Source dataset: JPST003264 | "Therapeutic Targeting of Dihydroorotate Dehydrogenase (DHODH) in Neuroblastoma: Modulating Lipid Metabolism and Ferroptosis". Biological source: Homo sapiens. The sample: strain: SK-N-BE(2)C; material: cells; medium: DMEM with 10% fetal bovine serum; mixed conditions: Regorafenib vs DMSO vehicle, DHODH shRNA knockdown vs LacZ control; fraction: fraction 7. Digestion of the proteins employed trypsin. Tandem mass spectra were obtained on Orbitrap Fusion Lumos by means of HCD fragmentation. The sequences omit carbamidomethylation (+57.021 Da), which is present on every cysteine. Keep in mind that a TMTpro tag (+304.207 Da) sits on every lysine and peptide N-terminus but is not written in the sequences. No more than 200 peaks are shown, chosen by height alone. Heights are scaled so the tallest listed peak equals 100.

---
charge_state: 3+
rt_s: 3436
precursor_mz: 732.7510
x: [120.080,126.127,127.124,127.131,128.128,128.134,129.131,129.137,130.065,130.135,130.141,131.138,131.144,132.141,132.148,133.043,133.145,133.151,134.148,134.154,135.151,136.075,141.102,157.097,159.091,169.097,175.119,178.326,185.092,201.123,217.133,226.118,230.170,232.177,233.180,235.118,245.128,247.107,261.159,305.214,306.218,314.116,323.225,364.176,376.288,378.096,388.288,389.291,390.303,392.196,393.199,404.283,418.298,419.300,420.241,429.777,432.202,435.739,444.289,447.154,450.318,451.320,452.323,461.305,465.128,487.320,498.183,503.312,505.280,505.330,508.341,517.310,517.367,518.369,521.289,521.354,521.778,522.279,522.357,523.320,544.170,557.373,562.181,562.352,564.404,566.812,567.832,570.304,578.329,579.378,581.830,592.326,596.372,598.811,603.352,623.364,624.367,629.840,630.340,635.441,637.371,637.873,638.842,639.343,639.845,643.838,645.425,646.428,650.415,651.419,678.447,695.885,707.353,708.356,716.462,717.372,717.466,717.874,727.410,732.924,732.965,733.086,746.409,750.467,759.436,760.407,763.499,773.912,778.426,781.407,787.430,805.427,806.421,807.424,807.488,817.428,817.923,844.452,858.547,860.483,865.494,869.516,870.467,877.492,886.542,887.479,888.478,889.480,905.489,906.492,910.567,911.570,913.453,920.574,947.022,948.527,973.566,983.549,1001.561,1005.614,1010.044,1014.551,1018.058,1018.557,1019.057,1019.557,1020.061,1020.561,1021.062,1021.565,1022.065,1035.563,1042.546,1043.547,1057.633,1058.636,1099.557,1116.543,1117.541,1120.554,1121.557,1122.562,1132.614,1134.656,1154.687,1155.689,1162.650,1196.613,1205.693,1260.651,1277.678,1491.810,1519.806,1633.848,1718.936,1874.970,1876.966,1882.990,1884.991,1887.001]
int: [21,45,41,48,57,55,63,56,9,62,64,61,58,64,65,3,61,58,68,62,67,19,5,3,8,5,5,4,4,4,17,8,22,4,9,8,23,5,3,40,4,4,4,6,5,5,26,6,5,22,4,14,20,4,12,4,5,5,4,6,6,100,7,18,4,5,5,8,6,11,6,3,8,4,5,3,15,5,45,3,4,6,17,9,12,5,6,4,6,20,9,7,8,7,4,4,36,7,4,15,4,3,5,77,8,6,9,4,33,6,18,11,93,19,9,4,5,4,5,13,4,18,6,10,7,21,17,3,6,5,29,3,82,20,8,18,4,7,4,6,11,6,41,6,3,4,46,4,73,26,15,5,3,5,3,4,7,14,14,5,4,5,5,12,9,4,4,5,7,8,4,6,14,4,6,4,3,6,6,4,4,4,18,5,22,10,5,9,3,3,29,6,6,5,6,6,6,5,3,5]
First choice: DTADVVHPFFLAQK
How sure: good
Molecular formula: C90[13C]14H160N20[15N]4O27; Theoretical neutral mass: 2195.2236 Da; Precursor mass error: +3.5 ppm; Matched intensity: 59%; Bond coverage: 13 of 13; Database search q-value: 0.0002; Species: Homo sapiens; Observed mass: 2195.231 Da; Residues whose order the peaks leave open: none
Identified fragments:
120.080 imm F
126.127 reporter
127.124 reporter
127.131 reporter
128.128 reporter
128.134 reporter
129.131 reporter
129.137 reporter
130.135 reporter
130.141 reporter
131.138 reporter
131.144 reporter
132.141 reporter
132.148 reporter
133.145 reporter
133.151 reporter
134.148 reporter
134.154 reporter
135.151 reporter
305.214 whole tag
306.218 whole tag 13C
392.196 int PFF
393.199 int PFF 13C
420.241 b1
451.320 y1
452.323 y1 13C
505.280 int PFFL
521.289 b2
521.778 b7^2
522.279 b7^2 13C
562.352 y2-NH3
570.304 b8^2
579.378 y2
592.326 b3
643.838 b9^2
650.415 y3
651.419 y3 13C
707.353 b4
708.356 b4 13C
717.372 b10^2
717.874 b10^2 13C
763.499 y4
773.912 b11^2
778.426 a5
806.421 b5
807.424 b5 13C
877.492 a6
887.479 b6-H2O
905.489 b6
906.492 b6 13C
910.567 y5
911.570 y5 13C
1014.551 a7
1042.546 b7
1043.547 b7 13C
1057.633 y6
1058.636 y6 13C
1154.687 y7
1155.689 y7 13C
Likely interfering peptide: RIPSGAFEDLENLK, 3+, precursor 733.09. Ions: y2 564.404, y3 678.447, y4 807.488, b6 886.542, y5 920.574, b8 1162.650, b9 1277.678, b11 1519.806, b12 1633.848